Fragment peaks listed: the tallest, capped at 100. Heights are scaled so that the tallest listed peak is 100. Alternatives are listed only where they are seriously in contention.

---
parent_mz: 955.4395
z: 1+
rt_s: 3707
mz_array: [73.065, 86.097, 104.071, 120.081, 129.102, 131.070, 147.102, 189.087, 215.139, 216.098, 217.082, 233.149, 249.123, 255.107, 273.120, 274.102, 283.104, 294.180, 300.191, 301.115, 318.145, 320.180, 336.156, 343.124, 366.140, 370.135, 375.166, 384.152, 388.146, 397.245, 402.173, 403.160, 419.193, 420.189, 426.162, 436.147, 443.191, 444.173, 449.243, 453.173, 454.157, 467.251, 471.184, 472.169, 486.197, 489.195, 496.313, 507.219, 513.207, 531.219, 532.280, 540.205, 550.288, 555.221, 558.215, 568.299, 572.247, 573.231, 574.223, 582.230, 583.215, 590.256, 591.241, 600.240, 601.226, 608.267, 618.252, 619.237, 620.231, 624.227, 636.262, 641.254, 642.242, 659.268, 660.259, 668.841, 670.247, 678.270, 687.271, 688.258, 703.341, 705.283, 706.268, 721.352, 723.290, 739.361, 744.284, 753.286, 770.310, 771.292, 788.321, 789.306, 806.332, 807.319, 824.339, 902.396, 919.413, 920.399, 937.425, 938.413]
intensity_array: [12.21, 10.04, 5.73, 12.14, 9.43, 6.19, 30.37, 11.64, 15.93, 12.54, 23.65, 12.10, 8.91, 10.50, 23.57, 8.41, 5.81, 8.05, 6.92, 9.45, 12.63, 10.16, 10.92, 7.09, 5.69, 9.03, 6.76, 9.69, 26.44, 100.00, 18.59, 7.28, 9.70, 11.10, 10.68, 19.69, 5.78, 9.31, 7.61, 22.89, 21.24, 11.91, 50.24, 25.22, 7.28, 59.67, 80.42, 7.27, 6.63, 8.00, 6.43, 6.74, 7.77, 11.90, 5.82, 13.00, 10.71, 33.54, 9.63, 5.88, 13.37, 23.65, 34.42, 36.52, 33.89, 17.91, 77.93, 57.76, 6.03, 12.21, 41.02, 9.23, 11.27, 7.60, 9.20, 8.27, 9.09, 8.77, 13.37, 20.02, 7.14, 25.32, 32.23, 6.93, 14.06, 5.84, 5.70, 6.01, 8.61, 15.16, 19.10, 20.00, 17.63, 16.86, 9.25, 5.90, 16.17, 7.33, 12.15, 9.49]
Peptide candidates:
#1 SEGNTFSTL	0.99
PTMs: none
Elemental formula: C40H62N10O17
Mass error: +2.9 ppm
Intensity explained: 45%
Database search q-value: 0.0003
Species: Homo sapiens
Neutral mass: 954.432 Da
Order taken from the database: S1-E2
Identified fragments: 86.097 (imm. L/I) | 120.081 (imm. F) | 189.087 (a2) | 215.139 (y2-H2O) | 217.082 (b2) | 233.149 (y2) | 255.107 (internal GNT-H2O) | 273.120 (internal GNT) | 274.102 (b3) | 283.104 (internal EGN-H2O) | 301.115 (internal EGN) | 318.145 (internal TFS-H2O) | 320.180 (y3) | 336.156 (internal TFS) | 370.135 (b4-H2O) | 388.146 (b4) | 420.189 (internal GNTF) | 449.243 (y4-H2O) | 467.251 (y4) | 471.184 (b5-H2O) | 472.169 (b5-NH3) | 489.195 (b5) | 550.288 (y5-H2O) | 568.299 (y5) | 608.267 (a6) | 618.252 (b6-H2O) | 619.237 (b6-NH3) | 636.262 (b6) | 705.283 (b7-H2O) | 706.268 (b7-NH3) | 721.352 (y7-H2O) | 723.290 (b7) | 739.361 (y7) | 806.332 (b8-H2O) | 807.319 (b8-NH3) | 824.339 (b8) | 937.425 (precursor-H2O) | 938.413 (precursor-NH3)

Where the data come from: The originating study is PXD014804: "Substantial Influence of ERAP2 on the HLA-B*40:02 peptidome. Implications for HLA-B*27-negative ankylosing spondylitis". The specimen is from Homo sapiens. Sample conditions: strain: HMy2.C1R transfected with HLA-B*40:02; material: B lymphoblastoid cells; extract: HLA class I-bound peptides (W6/32 immunoaffinity, acid elution). Prep note: protease digestion skipped. For these measurements the instrument was Q Exactive and fragmentation was done by HCD.